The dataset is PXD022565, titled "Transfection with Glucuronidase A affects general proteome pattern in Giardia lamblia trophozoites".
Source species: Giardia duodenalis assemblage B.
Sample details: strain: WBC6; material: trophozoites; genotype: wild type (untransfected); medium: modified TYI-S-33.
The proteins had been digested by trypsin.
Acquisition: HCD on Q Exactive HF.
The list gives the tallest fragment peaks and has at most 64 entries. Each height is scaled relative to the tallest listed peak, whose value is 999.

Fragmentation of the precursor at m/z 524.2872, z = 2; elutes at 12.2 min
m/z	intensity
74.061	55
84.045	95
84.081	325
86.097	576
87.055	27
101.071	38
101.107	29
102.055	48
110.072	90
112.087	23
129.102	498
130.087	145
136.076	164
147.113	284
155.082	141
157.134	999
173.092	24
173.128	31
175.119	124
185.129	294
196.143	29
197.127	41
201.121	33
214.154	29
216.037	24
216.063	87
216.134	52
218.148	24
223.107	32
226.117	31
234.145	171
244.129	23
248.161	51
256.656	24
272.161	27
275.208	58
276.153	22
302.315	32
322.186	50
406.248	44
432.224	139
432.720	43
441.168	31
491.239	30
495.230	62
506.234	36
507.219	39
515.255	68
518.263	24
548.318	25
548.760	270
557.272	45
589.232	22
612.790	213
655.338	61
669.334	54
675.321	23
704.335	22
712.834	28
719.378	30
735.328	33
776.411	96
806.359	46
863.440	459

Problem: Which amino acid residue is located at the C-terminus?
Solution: K, that is, lysine.

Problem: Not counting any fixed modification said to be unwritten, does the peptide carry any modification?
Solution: No, there is none to report.

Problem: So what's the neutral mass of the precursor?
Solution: Evaluating 2 × (m/z − 1.00728) gives 1046.560 Da.

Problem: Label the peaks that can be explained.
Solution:
y1 +K: 147.113
y2 +K: 275.208
y3 +M: 406.248
y5 +AA: 548.318
y8 +GGN: 776.411
y9 +S: 863.440
y9 2+: 432.224
b2 +AI: 185.129
b3 +S: 272.161
y1-H2O: 129.102
y1-NH3: 130.087
a2: 157.134
internal IS-CO: 173.128
internal IS: 201.121
imm. K-NH3: 84.081
imm. L/I: 86.097
imm. N: 87.055
imm. K: 101.107

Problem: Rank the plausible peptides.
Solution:
- AISGGNAAMKK	0.90

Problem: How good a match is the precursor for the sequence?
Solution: Error in ppm: +5.3 (calculated m/z 524.2844).

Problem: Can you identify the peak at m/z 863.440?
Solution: The ion y9 accounts for m/z 863.440: the last 9 residues (SGGNAAMKK), charge 1+.

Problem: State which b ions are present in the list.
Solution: b2 and b3.